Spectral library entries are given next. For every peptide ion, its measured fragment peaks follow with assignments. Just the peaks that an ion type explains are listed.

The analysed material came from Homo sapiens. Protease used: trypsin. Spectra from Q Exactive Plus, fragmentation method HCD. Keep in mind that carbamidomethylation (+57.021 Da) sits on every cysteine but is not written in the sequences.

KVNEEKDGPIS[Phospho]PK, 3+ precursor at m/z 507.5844
101.108;2.3 (a1),
102.055;7.6 (imm. E),
129.102;100.0 (y1-18),
130.086;6.5 (y1-17),
147.113;8.9 (y1),
211.144;2.4 (b2-17),
226.155;6.5 (y2-18),
228.170;2.1 (b2),
244.166;29.4 (y2),
313.185;6.5 (y3-98),
373.134;6.0 (int NEE),
411.166;4.2 (y3),
412.238;2.8 (y8-98^2),
422.211;2.3 (b7^2),
454.227;2.5 (b4-17),
471.254;2.2 (b4),
474.929;15.8 (prec-98^3),
523.326;6.2 (y5-98),
580.346;16.2 (y6-98),
582.287;2.5 (b5-18),
583.273;2.8 (b5-17),
598.301;12.7 (y11-98^2),
600.298;3.0 (b5),
647.833;13.9 (y12-98^2),
678.325;6.0 (y6),
695.373;19.3 (y7-98),
793.345;5.9 (y7),
823.470;2.5 (y8-98)
Posterior probability: 0.99